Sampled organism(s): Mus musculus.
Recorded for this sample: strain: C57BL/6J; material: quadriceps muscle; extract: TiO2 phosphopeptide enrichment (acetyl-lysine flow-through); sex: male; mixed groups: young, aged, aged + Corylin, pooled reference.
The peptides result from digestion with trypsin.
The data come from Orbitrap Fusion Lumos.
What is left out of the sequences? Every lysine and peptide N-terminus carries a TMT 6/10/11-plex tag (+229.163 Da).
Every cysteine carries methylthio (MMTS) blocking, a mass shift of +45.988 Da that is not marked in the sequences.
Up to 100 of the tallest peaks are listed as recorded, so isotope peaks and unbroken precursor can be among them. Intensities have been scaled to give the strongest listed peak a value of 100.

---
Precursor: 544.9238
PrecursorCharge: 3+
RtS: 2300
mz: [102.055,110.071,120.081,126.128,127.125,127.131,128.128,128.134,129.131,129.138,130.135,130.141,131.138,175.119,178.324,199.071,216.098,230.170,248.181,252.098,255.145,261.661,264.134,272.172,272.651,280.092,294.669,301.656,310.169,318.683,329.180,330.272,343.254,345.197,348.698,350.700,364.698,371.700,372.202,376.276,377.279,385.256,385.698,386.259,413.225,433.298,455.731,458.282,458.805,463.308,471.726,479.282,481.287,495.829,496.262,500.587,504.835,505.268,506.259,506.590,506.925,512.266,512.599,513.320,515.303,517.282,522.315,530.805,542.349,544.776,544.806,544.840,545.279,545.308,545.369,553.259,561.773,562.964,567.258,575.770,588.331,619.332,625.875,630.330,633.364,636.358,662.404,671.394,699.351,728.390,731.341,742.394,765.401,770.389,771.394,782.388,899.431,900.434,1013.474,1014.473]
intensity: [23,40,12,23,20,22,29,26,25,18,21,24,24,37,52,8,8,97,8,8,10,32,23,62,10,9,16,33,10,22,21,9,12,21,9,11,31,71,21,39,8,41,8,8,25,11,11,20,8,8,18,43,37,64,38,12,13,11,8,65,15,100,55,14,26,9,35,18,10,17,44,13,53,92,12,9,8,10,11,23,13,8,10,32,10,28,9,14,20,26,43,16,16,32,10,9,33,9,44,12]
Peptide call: DLGDS(+79.97)AENHLPR 0.99
Modifications: phosphorylation on S5; Elemental formula: C62[13C]4H107N19[15N]O26P; Theoretical neutral mass: 1631.7508 Da; Error: -0.7 ppm; Explained intensity: 47%; Protein: Histidine-rich calcium-binding protein (Hrc, Q9WVE4); Residues: 125-136; Termini: one end was not made by the enzyme
Identified fragments:
  102.055 imm E
  110.071 imm H
  126.128 reporter
  127.125 reporter
  127.131 reporter
  128.128 reporter
  128.134 reporter
  129.131 reporter
  129.138 reporter
  130.135 reporter
  130.141 reporter
  131.138 reporter
  175.119 y1
  230.170 whole tag
  255.145 y2-NH3
  261.661 y4^2
  272.172 y2
  310.169 y5-NH3^2
  318.683 y5^2
  345.197 b1
  385.256 y3
  386.259 y3+i
  458.282 b2
  512.266 parent-H3PO4^3
  512.599 parent-H3PO4^3+i
  515.303 b3
  522.315 y4
  575.770 b9-H3PO4^2
  619.332 y5-NH3
  630.330 b4
  636.358 y5
  699.351 b5-H3PO4
  765.401 y6
  770.389 b6-H3PO4
  771.394 b6-H3PO4+i
  899.431 b7-H3PO4
  900.434 b7-H3PO4+i
  1013.474 b8-H3PO4
  1014.473 b8-H3PO4+i